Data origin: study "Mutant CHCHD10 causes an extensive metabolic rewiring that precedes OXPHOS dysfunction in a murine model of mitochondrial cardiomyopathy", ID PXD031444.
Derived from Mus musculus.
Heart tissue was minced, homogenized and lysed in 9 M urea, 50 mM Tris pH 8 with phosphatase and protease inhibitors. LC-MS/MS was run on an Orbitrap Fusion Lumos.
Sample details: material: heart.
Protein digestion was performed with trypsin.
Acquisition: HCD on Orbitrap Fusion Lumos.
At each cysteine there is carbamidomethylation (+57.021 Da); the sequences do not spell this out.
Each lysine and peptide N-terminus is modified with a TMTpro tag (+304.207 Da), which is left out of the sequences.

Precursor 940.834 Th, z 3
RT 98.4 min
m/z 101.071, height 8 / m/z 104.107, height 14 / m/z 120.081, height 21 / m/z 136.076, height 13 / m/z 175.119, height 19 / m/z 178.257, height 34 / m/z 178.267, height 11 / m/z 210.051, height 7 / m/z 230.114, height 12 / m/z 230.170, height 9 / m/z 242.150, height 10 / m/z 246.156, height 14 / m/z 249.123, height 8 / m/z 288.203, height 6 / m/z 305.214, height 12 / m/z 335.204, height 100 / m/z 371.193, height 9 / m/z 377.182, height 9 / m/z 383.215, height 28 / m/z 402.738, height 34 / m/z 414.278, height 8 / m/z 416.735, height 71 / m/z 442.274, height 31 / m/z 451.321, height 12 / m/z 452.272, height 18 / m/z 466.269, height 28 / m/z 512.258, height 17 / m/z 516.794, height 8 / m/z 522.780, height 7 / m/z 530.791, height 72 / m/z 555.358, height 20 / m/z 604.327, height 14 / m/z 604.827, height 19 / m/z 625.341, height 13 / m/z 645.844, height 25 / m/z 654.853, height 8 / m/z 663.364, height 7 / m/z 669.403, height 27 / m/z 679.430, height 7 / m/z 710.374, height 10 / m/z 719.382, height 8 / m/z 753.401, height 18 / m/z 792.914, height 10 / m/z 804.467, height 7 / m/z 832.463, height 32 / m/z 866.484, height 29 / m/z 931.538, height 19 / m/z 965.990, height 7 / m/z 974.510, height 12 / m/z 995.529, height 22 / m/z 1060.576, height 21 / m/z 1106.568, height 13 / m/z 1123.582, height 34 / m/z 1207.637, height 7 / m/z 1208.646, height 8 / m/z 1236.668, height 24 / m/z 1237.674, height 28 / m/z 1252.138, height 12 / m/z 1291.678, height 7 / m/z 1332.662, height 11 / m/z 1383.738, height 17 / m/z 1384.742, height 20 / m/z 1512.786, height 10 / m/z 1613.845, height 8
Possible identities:
1) HLNYVEFTQ[Deamidated]FLQELQLEHAR (0.65)
2) HLNYVEFTQFLQELQLEHAR picked at isotope +1 (0.20)
Fragment matches for the first candidate:
ion	m/z
immonium Q	101.071
immonium F	120.081
immonium Y	136.076
y1	175.119
LQ internal	242.150
y2	246.156
FT internal	249.123
intact tag	305.214
b3++	335.204
LQE internal	371.193
NYV internal	377.182
y3	383.215
a1	414.278
b4++	416.735
b1	442.274
b5++	466.269
y4	512.258
b6++	530.791
b2	555.358
b7++	604.327
b7++ M+1	604.827
y5	625.341
b8-H2O++	645.844
b8++	654.853
b3	669.403
b9-H2O++	710.374
y6	753.401
b10++	792.914
a4	804.467
b4	832.463
y7	866.484
b5	931.538
y8	995.529
b6	1060.576
y9-NH3	1106.568
y9	1123.582
b7	1207.637
b7 M+1	1208.646
y10	1236.668
y10 M+1	1237.674
b8-NH3	1291.678
y11	1383.738
y11 M+1	1384.742
y12	1512.786
y13	1613.845